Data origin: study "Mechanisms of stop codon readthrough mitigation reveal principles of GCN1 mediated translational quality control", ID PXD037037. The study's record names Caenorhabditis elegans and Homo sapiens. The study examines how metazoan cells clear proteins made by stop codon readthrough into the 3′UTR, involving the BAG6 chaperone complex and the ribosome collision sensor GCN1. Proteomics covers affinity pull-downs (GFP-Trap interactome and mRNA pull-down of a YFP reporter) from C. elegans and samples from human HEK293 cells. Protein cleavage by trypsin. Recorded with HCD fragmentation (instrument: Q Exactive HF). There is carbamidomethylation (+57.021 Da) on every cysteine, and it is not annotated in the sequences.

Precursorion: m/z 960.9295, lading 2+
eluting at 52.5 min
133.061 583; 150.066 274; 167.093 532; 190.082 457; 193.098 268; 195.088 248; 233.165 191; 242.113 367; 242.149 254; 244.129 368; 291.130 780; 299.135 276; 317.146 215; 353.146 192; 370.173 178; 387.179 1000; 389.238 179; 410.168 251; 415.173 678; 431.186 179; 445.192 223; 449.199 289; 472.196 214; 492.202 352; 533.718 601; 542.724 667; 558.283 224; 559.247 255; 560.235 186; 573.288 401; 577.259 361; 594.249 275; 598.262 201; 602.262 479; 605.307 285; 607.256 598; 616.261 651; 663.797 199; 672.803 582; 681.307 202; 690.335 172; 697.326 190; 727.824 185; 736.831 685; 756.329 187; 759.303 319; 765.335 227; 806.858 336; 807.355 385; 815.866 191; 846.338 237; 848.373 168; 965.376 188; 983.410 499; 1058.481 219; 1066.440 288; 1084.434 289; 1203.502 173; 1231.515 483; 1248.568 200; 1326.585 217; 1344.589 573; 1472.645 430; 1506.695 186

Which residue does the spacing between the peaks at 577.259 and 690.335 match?
The gap equals 113.076 and corresponds to leucine or isoleucine (L/I), which has a residue mass of 113.084.

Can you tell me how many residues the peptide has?
19 amino acid residues.

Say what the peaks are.
133.061	y1 +N
190.082	y2 +G
291.130	y3 +T
449.199	y5 +GT
577.259	y6 +Q
690.335	y7 +L
1506.695	y15
415.173	b4
472.196	b5 +G
759.303	b8 +GTE
846.338	b9 +S
983.410	b10 +H
492.202	b10++
1084.434	b11 +T
542.724	b11++
1231.515	b12 +F
616.261	b12++
1344.589	b13 +L
672.803	b13++
1472.645	b14 +Q
736.831	b14++
765.335	b15++ +G
815.866	b16++ +T
431.186	y5-H2O
559.247	y6-H2O
560.235	y6-NH3
1058.481	y10-NH3
965.376	b10-H2O
1066.440	b11-H2O
533.718	b11-H2O++
607.256	b12-H2O++
1326.585	b13-H2O
663.797	b13-H2O++
727.824	b14-H2O++
756.329	b15-H2O++
806.858	b16-H2O++
807.355	b16-NH3++
193.098	a2
387.179	a4
167.093	GH-CO internal
195.088	GH internal
242.149	LQ internal
317.146	GTTG internal

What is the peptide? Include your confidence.
GYGHGGTESHTFLQGTTGN
Probability correct: 0.99

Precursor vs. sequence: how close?
Using the theoretical m/z of 960.9272, one obtains an error of +2.4 ppm.

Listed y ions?
y1, y2, y3, y5, y6, y7 and y15.

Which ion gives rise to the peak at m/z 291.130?
Peak m/z 291.130 -> y3: the last 3 residues (TGN), charge 1+.

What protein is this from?
Cysteine-rich protein 1 (valv-1, Q17522, Caenorhabditis elegans), residues 66 to 84.